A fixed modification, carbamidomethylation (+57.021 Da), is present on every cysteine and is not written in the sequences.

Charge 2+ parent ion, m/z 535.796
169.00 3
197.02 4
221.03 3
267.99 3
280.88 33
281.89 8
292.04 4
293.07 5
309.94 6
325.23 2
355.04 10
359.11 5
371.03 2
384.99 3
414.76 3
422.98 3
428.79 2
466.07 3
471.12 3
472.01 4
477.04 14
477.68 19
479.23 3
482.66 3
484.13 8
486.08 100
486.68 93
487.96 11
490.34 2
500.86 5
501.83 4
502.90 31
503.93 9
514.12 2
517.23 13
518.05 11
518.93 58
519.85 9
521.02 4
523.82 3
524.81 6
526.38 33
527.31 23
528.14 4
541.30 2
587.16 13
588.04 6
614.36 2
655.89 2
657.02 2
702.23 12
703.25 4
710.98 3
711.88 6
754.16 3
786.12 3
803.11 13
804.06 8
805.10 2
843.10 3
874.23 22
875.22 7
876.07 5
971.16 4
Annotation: 359.11 -> y(3) +ALR, 487.96 -> y(4) +E, 587.16 -> y(5) +V, 702.23 -> y(6) +D, 803.11 -> y(7) +T, 874.23 -> y(8) +A, 486.08 -> y(9)^2 +P, 197.02 -> b(2) +VP, 267.99 -> b(3) +A, 484.13 -> b(5) +TD, 471.12 -> y(4)-NH3, 786.12 -> y(7)-NH3, 477.04 -> y(9)-H2O^2, 466.07 -> b(5)-H2O, 169.00 -> a(2), 526.38 -> parent-H2O^2, 588.04 -> y(5) iso1, 703.25 -> y(6) iso1, 804.06 -> y(7) iso1, 875.22 -> y(8) iso1
ID: VPATDVEALR - 99%
Chemical formula: C46H79N13O16
Bond coverage: 7 of 9
Measured neutral mass: 1069.577 Da

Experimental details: Protein digestion was performed with trypsin. For these spectra the fragmentation method was CID. The fragment scans are low resolution (about ±0.5 m/z).